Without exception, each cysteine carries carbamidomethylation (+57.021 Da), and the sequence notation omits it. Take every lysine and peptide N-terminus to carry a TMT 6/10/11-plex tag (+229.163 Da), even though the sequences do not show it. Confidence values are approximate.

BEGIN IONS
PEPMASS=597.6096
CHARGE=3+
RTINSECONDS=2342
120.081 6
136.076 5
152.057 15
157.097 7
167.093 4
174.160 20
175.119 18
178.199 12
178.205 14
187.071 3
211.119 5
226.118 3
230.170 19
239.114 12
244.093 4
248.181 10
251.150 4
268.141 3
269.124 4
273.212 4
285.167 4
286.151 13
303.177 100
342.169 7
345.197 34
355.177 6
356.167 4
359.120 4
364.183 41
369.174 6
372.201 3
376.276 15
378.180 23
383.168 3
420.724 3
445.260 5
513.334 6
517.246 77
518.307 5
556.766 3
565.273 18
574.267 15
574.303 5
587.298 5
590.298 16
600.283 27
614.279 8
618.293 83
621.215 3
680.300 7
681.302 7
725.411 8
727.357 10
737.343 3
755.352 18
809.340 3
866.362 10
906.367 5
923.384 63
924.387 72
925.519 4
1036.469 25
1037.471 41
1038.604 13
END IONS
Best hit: unassigned

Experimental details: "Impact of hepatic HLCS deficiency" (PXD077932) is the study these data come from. The analysed material came from Mus musculus. Recorded for this sample: run type: fraction series; material: liver; genotype: Hlcs floxed; time: 24 h fasted; tmt mix: eGFP-injected control and iCre-injected Hlcs liver knockout; fraction: 19. Protein cleavage by trypsin. Acquisition details: instrument Orbitrap Fusion Lumos, fragmentation HCD.